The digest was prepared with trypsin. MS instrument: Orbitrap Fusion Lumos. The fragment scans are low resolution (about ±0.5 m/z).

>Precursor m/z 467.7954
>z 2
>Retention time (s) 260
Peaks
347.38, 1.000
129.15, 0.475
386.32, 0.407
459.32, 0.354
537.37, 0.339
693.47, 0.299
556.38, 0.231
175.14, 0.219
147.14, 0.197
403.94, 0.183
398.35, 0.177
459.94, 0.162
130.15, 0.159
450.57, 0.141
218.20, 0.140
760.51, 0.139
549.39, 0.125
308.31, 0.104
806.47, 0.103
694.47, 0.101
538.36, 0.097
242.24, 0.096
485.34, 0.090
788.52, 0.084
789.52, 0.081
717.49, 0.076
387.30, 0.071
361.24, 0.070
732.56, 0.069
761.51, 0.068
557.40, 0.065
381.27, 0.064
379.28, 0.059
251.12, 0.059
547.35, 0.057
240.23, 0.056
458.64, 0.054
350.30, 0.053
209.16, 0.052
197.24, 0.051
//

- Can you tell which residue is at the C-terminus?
  That is lysine (K).

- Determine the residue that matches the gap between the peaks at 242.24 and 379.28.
  Gap of 137.04 observed, consistent with residue mass 137.06 for histidine (H).

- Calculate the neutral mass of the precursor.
  That works out to 933.576 Da: (m/z − 1.00728) × 2.

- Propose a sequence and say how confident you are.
  KLHAVPAAK, probability 99%

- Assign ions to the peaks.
  - y1-H2O, 129.15
- y1, 147.14
- y2, 218.20
- b2, 242.24
- y7++, 347.38
- b3-H2O, 361.24
- b3, 379.28
- y4, 386.32
- y4 13C, 387.30
- y8++, 403.94
- y5, 485.34
- b5, 549.39
- y6, 556.38
- y6 13C, 557.40
- y7, 693.47
- y7 13C, 694.47
- b7, 717.49
- a8, 760.51
- b8, 788.52
- y8, 806.47

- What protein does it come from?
  Fibroblast growth factor receptor 1 (FGFR1, P11362), residues 164 to 172.

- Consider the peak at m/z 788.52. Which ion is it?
  The peak at m/z 788.52 is the ion b8, which here means the first 8 residues (KLHAVPAA), charge 1+.

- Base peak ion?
  Peak at m/z 347.38, assigned y7++: the last 7 residues (HAVPAAK), charge 2+.

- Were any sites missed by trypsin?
  1 altogether: after K1.